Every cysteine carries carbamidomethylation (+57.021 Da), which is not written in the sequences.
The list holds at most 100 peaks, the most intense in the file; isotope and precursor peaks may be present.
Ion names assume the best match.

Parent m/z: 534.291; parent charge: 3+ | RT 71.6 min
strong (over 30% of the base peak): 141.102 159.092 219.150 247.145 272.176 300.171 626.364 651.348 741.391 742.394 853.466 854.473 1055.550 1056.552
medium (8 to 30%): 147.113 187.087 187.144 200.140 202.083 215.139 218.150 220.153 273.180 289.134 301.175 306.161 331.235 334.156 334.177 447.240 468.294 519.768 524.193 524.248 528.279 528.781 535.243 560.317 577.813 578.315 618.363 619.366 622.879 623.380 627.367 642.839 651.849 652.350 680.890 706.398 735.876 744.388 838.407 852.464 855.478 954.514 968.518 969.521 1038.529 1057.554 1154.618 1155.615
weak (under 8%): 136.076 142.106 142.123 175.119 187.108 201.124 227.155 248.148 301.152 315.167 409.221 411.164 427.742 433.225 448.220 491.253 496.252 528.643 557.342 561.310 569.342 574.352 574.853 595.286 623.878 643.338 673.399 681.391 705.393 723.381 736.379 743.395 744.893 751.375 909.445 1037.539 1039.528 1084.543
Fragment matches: {"147.113": "y1", "218.150": "y2", "331.235": "y3", "468.294": "y4", "569.342": "y5", "626.364": "y6", "741.391": "y7", "854.473": "y8", "427.742": "y8^2+", "968.518": "y9", "1055.550": "y10", "528.279": "y10^2+", "1154.618": "y11", "577.813": "y11^2+", "651.348": "y12^2+", "744.388": "y13^2+", "300.171": "b2", "447.240": "b3", "200.140": "y2-H2O", "201.124": "y2-NH3", "723.381": "y7-H2O", "1037.539": "y10-H2O", "1038.529": "y10-NH3", "519.768": "y10-NH3^2+", "642.839": "y12-NH3^2+", "735.876": "y13-NH3^2+", "272.176": "a2", "187.108": "internal VS", "202.083": "internal SN", "219.150": "internal FV-CO", "247.145": "internal FV", "301.152": "internal VSN", "306.161": "internal WF-CO", "315.167": "internal SNI", "334.156": "internal WF", "334.177": "internal FVS", "409.221": "internal GTHI", "411.164": "internal DGTH", "433.225": "internal WFV", "448.220": "internal FVSN", "159.092": "immonium W", "220.153": "internal FV-CO 13C", "248.148": "internal FV 13C", "273.180": "a2 13C", "301.175": "b2 13C", "528.781": "y10^2+ 13C", "578.315": "y11^2+ 13C", "627.367": "y6 13C", "643.338": "y12-NH3^2+ 13C", "651.849": "y12^2+ 13C", "652.350": "y12^2+ 13C2", "736.379": "y13-NH3^2+ 13C", "742.394": "y7 13C", "743.395": "y7 13C2", "744.893": "y13^2+ 13C", "855.478": "y8 13C", "969.521": "y9 13C", "1039.528": "y10-NH3 13C", "1056.552": "y10 13C", "1057.554": "y10 13C2", "1155.615": "y11 13C"}
Leading candidate: IWFVSNIDGTHIAK - secure
Modifications: none | Formula: C75H113N19O20 | Calculated monoisotopic mass: 1599.8409 Da | Explained intensity: 73% | Order not shown by the fragments: none

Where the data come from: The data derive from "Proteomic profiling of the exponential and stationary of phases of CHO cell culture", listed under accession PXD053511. Biological source: Cricetulus griseus. Sample details: strain: CHO-K1GS (non-antibody producing); material: cell pellet; medium: CD FortiCHO with 4 mM L-glutamine; treatment: cycloheximide before harvest; dose: 100 µg/ml for 5 min; time: 96 h (exponential phase). enzyme=trypsin. Instrument: Orbitrap Eclipse; fragmentation: HCD.